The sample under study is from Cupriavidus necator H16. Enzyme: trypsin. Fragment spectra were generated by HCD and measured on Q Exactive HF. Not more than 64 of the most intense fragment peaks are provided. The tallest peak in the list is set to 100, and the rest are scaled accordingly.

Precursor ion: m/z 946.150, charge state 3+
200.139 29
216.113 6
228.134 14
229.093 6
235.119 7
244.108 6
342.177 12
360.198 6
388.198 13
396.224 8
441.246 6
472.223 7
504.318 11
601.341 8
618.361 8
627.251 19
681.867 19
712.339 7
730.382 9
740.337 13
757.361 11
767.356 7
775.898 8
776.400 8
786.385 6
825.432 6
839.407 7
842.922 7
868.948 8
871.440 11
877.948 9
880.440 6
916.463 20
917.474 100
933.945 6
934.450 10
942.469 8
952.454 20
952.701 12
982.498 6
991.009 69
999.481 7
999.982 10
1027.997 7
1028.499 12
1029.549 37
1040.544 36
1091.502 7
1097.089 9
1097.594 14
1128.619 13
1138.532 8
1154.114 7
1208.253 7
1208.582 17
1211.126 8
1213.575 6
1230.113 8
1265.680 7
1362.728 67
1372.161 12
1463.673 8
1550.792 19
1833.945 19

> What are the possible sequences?
1. ATGWNNLVFPSVGMPHVLWELQGQR (confidence 99%)

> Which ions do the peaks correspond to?
NL-28 internal at 200.139, GW-28 internal at 216.113, NL internal at 228.134, NN internal at 229.093, PH internal at 235.119, GW internal at 244.108, NNL internal at 342.177, y3 at 360.198, NNLV internal at 441.246, PSVGM internal at 472.223, y5 at 601.341, b6-17 at 627.251, y11^2+ at 681.867, y6 at 730.382, b7-17 at 740.337, b7 at 757.361, y13^2+ at 775.898, y13^2+ isotope at 776.400, y14^2+ at 825.432, b8-17 at 839.407, y15^2+ at 868.948, y7 at 916.463, y16^2+ at 917.474, y17-17^2+ at 982.498, y17^2+ at 991.009, y8 at 1029.549, y18^2+ at 1040.544, y19^2+ at 1097.089, y19^2+ isotope at 1097.594, y9 at 1128.619, y20^2+ at 1154.114, y21^2+ at 1211.126, b22-18^2+ at 1230.113, y10 at 1265.680, y11 at 1362.728, y13 at 1550.792, y16 at 1833.945

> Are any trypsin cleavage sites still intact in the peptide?
No, none.